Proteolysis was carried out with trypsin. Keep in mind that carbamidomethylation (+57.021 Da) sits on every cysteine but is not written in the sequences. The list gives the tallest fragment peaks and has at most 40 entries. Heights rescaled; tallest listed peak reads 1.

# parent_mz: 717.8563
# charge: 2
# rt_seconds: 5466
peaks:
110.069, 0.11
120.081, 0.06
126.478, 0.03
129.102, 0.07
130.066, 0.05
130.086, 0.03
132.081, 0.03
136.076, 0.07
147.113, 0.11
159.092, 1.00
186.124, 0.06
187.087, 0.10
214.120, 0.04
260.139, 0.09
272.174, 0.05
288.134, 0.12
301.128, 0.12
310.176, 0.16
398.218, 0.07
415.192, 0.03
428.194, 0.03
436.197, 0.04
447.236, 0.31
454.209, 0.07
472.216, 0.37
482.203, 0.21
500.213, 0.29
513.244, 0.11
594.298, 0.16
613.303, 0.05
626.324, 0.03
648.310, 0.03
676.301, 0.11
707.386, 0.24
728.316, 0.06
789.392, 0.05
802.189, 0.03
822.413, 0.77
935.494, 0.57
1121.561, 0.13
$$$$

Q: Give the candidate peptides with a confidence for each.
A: [Gln->pyro-Glu]-QTTWLDLFHYK, confident, 99%

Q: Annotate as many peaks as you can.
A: y1+ at 147.113 | y2+ at 310.176 | y3+ at 447.236 | y4+ at 594.298 | y5+ at 707.386 | y6+ at 822.413 | y7+ at 935.494 | y8+ at 1121.561 | b4+ at 500.213 | b5+ at 613.303 | b6+ at 728.316 | y1-H2O+ at 129.102 | y1-NH3+ at 130.086 | b4-H2O+ at 482.203 | a4+ at 472.216 | int TW-CO at 260.139 | int TW at 288.134 | int HY at 301.128 | int LFH at 398.218 | int DLFH at 513.244 | Imm-H at 110.069 | Imm-F at 120.081 | Imm-Y at 136.076 | Imm-W at 159.092